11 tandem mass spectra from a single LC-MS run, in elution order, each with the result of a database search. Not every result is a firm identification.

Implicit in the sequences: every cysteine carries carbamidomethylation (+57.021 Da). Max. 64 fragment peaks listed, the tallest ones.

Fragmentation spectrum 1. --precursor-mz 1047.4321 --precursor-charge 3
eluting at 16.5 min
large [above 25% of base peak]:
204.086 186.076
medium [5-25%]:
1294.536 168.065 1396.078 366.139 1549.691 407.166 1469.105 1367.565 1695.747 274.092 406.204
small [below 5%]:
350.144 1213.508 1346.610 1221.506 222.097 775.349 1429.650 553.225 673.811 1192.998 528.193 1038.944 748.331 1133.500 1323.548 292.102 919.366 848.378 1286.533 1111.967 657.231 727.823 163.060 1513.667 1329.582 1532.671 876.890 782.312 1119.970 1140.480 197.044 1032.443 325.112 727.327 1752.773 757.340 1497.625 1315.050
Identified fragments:
ion	m/z
y4	406.20
y7	782.31
y8	919.37
y9	1032.44
y10	1133.50
HexNAc-2H2O oxonium	168.07
HexNAc-H2O oxonium	186.08
HexNAc oxonium	204.09
HexHexNAc oxonium	366.14
Hex2HexNAc oxonium	528.19
Y0++	673.81
Y1++	775.35
Y1+Fuc++	848.38
Y2++	876.89
Y4++	1038.94
Y5++	1119.97
Y0	1346.61
Y1	1549.69
Y1+Fuc	1695.75
Y2	1752.77
Peptide: NVTLHCTDGSSR, glycosylated (about 1794 Da of glycan, composition uncertain), probability 0.90

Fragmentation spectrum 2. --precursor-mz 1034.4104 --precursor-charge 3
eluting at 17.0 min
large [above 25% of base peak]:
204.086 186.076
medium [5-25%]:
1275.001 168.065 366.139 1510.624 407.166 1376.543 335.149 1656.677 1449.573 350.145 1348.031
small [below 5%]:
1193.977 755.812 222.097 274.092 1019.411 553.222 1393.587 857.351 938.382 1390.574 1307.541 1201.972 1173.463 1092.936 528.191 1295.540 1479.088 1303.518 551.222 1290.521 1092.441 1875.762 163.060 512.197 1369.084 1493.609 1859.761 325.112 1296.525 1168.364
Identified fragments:
ion	m/z
y2	335.15
y4	551.22
HexNAc-2H2O oxonium	168.07
HexNAc-H2O oxonium	186.08
HexNAc oxonium	204.09
HexHexNAc oxonium	366.14
HexHexNAcFuc oxonium	512.20
Hex2HexNAc oxonium	528.19
Y1++	755.81
Y2++	857.35
Y3++	938.38
Y4++	1019.41
Y0	1307.54
Y1	1510.62
Y1+Fuc	1656.68
Y2+Fuc	1859.76
Y3	1875.76
Peptide: SNSSMHITDCR with an N-glycan of about 1794 Da, composition not settled, probability 0.90

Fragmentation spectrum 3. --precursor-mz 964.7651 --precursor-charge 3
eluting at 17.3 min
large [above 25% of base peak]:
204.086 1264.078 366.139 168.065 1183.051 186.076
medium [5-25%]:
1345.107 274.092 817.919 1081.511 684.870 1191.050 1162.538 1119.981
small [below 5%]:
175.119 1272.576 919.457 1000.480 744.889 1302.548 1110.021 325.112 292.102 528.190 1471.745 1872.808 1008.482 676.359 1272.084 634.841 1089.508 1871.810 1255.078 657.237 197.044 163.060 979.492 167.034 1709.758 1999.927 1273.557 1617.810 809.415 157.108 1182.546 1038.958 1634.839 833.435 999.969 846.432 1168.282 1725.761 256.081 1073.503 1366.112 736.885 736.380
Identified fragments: no ion series assigned
Peptide: unknown

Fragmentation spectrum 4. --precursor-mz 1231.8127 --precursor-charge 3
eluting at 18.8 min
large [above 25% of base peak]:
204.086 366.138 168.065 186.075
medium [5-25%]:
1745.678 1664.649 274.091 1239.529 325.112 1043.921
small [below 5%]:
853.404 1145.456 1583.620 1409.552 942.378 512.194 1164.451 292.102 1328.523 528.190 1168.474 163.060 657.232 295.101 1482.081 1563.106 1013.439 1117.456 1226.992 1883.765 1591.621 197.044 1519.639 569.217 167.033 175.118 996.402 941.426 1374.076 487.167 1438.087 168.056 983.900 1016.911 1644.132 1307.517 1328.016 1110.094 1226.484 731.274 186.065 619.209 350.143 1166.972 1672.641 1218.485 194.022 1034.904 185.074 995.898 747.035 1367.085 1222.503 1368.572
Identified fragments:
ion	m/z
y1	175.12
y7	853.40
y8	1013.44
y10	1239.53
y11	1368.57
y8-NH3	996.40
y10-NH3	1222.50
HexNAc-2H2O oxonium	168.07
HexNAc-H2O oxonium	186.08
HexNAc oxonium	204.09
HexHexNAc oxonium	366.14
HexHexNAcFuc oxonium	512.19
Hex2HexNAc oxonium	528.19
Y0++	942.38
Y1++	1043.92
Y2++	1145.46
Y2+Fuc++	1218.49
Y3++	1226.48
Y4++	1307.52
Y0	1883.77
Y3++ isotope	1226.99
Peptide: GPNCSEPECPGNCHLR plus an N-glycan near 1810 Da; its composition is open, probability 0.90

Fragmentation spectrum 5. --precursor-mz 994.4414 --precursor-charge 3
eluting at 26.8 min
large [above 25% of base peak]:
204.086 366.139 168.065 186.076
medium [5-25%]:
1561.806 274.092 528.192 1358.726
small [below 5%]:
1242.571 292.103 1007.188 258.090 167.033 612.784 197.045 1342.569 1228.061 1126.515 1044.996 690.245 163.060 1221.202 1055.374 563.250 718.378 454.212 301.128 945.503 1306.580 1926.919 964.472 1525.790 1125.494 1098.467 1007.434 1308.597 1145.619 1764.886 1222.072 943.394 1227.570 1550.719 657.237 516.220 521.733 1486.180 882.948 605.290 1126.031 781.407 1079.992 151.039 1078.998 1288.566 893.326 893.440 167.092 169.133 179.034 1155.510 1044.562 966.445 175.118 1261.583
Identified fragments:
ion	m/z
y5	605.29
y6	718.38
y8	945.50
y9	1044.56
y10	1145.62
HexNAc-2H2O oxonium	168.07
HexNAc-H2O oxonium	186.08
HexNAc oxonium	204.09
HexHexNAc oxonium	366.14
Hex2HexNAc oxonium	528.19
Y1++	781.41
Y2++	882.95
Y4++	1045.00
Y5++	1126.03
Y0	1358.73
Y1	1561.81
Y2	1764.89
Peptide: NVTVNILNDQTK carrying about 1623 Da of N-glycan of unsettled composition, probability 0.90

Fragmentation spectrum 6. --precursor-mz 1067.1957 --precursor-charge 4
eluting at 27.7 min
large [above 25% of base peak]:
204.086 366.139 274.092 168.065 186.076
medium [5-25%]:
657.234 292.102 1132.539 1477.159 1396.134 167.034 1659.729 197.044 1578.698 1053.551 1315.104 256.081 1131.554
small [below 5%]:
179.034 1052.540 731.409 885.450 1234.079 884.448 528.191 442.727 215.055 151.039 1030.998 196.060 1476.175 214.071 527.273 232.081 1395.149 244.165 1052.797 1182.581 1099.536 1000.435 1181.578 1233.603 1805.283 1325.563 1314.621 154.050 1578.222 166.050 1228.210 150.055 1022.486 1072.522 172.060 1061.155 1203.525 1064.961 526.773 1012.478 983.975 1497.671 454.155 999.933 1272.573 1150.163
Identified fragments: no ion series assigned
Peptide: no confident match

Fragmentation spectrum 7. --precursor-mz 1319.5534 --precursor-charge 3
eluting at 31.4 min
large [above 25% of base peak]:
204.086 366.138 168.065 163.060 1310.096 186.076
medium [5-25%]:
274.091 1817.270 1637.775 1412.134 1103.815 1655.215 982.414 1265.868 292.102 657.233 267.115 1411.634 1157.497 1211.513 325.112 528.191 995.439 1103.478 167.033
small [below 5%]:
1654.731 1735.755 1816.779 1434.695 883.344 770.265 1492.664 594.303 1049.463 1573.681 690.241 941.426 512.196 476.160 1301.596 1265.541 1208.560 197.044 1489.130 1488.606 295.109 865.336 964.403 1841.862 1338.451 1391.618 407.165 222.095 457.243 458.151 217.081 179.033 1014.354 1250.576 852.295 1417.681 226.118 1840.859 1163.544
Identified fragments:
ion	m/z
y3	457.24
y4	594.30
y12	1434.70
b2	295.11
b7	770.27
b8	883.34
b9	982.41
y12-NH3	1417.68
b8-H2O	865.34
b9-H2O	964.40
a2	267.12
HexNAc-2H2O oxonium	168.07
HexNAc-H2O oxonium	186.08
HexNAc oxonium	204.09
HexHexNAc oxonium	366.14
Hex2HexNAc oxonium	528.19
Y2+++	941.43
Y3+++	995.44
Y4+++	1049.46
Y5+++	1103.48
Y0++	1208.56
Y1++	1310.10
Y2++	1411.63
Y3++	1492.66
Y4++	1573.68
internal-SE	217.08
internal-PQ	226.12
Y5+++ isotope	1103.82
Y2++ isotope	1412.13
Peptide: MYSEGSDIVPQSNETALHYFK with an N-glycan of about 1541 Da, composition not settled, probability 0.90

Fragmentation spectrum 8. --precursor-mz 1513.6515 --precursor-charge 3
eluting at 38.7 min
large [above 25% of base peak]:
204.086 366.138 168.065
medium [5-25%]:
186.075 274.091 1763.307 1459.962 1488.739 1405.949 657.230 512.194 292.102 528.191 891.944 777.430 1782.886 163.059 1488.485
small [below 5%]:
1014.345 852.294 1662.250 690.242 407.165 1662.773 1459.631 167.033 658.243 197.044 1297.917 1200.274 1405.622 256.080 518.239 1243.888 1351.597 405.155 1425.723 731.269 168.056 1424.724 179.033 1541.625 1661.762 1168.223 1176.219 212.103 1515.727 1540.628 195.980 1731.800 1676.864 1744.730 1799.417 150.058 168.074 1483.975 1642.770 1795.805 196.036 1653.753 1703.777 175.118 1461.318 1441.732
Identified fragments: no ion series assigned
Peptide: not identified

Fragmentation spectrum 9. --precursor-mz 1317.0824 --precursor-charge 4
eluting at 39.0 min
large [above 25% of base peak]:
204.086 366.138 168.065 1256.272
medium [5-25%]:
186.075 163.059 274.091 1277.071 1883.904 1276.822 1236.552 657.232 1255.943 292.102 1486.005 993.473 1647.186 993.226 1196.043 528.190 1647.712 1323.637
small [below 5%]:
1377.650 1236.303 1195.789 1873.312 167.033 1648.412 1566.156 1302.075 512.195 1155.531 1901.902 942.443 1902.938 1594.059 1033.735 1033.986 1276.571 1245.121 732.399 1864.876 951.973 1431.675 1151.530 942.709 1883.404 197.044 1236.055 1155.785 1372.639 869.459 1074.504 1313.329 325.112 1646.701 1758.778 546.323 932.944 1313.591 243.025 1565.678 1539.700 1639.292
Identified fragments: no ion series assigned
Peptide: unassigned

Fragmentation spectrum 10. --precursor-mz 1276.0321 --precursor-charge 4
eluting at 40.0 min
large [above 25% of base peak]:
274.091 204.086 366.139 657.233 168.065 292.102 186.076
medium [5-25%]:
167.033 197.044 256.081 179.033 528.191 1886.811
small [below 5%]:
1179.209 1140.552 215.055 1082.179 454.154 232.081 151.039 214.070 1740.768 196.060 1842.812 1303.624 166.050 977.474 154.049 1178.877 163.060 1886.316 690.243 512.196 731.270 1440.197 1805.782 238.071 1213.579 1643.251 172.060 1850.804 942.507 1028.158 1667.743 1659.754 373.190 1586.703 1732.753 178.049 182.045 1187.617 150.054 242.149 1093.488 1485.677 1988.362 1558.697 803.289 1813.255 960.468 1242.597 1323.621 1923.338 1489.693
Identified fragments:
ion	m/z
b2	242.15
b3	373.19
b9	977.47
b11	1187.62
b9-NH3	960.47
HexNAc-2H2O oxonium	168.07
HexNAc-H2O oxonium	186.08
HexNAc oxonium	204.09
NeuAc-H2O oxonium	274.09
NeuAc oxonium	292.10
HexHexNAc oxonium	366.14
HexHexNAcFuc oxonium	512.20
Hex2HexNAc oxonium	528.19
HexHexNAcNeuAc oxonium	657.23
Y1++	1140.55
Y1+Fuc++	1213.58
Peptide: IQMLSFAGEPLPQNSSMAR carrying about 3024 Da of N-glycan of unsettled composition, probability 0.90

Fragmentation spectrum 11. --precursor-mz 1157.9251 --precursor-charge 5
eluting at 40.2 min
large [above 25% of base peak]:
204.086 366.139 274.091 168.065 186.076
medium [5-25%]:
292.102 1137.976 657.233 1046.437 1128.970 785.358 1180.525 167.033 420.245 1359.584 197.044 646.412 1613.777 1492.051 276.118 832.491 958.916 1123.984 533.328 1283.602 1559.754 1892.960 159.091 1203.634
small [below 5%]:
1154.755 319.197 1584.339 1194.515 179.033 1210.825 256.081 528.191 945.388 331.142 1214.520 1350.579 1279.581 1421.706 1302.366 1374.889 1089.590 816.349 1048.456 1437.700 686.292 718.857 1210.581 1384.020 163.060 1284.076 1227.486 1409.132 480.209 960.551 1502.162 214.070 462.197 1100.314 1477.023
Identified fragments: no ion series assigned
Peptide: none found

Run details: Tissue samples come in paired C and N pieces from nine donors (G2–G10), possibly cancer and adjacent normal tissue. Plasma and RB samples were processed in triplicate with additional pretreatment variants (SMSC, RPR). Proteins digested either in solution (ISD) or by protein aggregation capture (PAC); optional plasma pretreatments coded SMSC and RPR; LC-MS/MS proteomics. Proteolysis: trypsin. How were the ions fragmented? By HCD.